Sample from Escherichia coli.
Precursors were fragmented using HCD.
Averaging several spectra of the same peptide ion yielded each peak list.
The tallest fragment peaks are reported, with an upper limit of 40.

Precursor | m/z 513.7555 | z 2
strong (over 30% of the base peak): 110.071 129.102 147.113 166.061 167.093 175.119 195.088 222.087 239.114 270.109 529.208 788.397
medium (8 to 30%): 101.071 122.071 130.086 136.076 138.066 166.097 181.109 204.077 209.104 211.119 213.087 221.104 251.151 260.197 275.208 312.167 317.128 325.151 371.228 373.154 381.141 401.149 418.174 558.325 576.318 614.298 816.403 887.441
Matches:
- THPDGMQIK, 99%
Mods: none; Chemical formula: C43H71N13O14S; Explained intensity: 49%; Bonds covered: 4 of 8; Organism: Escherichia coli; Residues whose order the peaks leave open: T1-H2, P3-D4, G5-Q7
What each peak is: 147.113 = y(1), 260.197 = y(2), 576.318 = y(5), 788.397 = y(7), 239.114 = b(2), 129.102 = y(1)-H2O, 130.086 = y(1)-NH3, 371.228 = y(3)-NH3, 221.104 = b(2)-H2O, 211.119 = a(2), 270.109 = int PDG, 317.128 = int GMQ, 401.149 = int PDGM, 529.208 = int PDGMQ, 101.071 = imm. Q, 110.071 = imm. H